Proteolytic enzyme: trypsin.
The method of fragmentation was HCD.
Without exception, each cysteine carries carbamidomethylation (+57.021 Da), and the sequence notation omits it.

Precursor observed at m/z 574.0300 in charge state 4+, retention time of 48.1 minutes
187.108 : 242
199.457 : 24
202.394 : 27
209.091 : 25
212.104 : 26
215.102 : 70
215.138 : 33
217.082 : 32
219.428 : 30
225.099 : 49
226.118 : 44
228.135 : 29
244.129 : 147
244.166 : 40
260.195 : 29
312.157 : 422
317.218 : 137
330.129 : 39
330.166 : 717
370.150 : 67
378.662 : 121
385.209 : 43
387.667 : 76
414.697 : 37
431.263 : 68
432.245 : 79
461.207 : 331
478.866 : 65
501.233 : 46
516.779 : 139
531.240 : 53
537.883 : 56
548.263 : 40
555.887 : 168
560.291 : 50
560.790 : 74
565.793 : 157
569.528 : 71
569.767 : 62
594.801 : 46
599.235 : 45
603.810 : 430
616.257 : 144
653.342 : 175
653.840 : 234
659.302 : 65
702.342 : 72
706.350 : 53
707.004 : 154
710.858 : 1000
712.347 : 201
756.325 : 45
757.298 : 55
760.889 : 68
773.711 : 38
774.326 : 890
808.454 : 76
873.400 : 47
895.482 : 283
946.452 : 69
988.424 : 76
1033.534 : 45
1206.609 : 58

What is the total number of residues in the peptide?
The peptide has 21 residues.

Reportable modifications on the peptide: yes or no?
No, none to report.

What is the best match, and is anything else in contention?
{"GTDKEQDVDVSSHSYTINGLK": "very strong"}

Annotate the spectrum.
| m/z | ion |
|---|---|
| 260.195 | y2 |
| 317.218 | y3 |
| 431.263 | y4 |
| 808.454 | y7 |
| 895.482 | y8 |
| 516.779 | y9²⁺ |
| 560.291 | y10²⁺ |
| 1206.609 | y11 |
| 603.810 | y11²⁺ |
| 653.342 | y12²⁺ |
| 710.858 | y13²⁺ |
| 946.452 | y17²⁺ |
| 712.347 | y19³⁺ |
| 531.240 | b5 |
| 659.302 | b6 |
| 774.326 | b7 |
| 387.667 | b7²⁺ |
| 873.400 | b8 |
| 988.424 | b9 |
| 594.801 | y11-H2O²⁺ |
| 702.342 | y13-NH3²⁺ |
| 756.325 | b7-H2O |
| 757.298 | b7-NH3 |
| 378.662 | b7-H2O²⁺ |
| 569.528 | precursor-H2O⁴⁺ |
| 569.767 | precursor-NH3⁴⁺ |
| 187.108 | int(VS) |
| 215.102 | int(DV) |
| 215.138 | int(TI) |
| 217.082 | int(TD) |
| 225.099 | int(SH) |
| 228.135 | int(IN) |
| 244.129 | int(DK) |
| 330.129 | int(DVD) |
| 501.233 | int(DKEQ) |
| 653.840 | y12²⁺ iso1 |